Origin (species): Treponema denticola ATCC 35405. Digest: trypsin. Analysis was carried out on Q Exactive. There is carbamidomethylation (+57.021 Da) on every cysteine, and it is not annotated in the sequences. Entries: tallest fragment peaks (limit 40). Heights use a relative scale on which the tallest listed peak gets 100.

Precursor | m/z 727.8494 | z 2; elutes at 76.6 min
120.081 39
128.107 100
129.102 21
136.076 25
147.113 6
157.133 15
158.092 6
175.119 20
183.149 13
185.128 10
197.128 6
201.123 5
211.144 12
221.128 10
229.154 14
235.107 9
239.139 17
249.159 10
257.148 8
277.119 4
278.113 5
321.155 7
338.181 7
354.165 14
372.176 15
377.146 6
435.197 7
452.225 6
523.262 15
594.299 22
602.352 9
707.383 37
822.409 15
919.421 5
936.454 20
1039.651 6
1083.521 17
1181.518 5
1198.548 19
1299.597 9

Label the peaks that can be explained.
175.119 -> y1, 338.181 -> y2, 452.225 -> y3, 523.262 -> y4, 594.299 -> y5, 707.383 -> y6, 822.409 -> y7, 936.454 -> y8, 1083.521 -> y9, 1198.548 -> y10, 1299.597 -> y11, 257.148 -> b2, 372.176 -> b3, 158.092 -> y1-NH3, 321.155 -> y2-NH3, 435.197 -> y3-NH3, 919.421 -> y8-NH3, 1181.518 -> y10-NH3, 239.139 -> b2-H2O, 354.165 -> b3-H2O, 128.107 -> a1, 229.154 -> a2, 157.133 -> internal-LA-CO, 185.128 -> internal-LA, 278.113 -> internal-NY, 377.146 -> internal-DFN, 120.081 -> imm(F), 136.076 -> imm(Y)

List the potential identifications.
[+42.0106]-ITDFNDLAANYR
Confidence: fairly high
Lower-ranked matches: none

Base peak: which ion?
At m/z 128.107: a1, corresponding to the first residue (I), charge 1+, minus CO.

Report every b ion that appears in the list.
b2 and b3.

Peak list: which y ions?
y1, y2, y3, y4, y5, y6, y7, y8, y9, y10 and y11.

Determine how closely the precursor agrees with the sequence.
The deviation from the calculated m/z of 727.8492 is +0.3 ppm.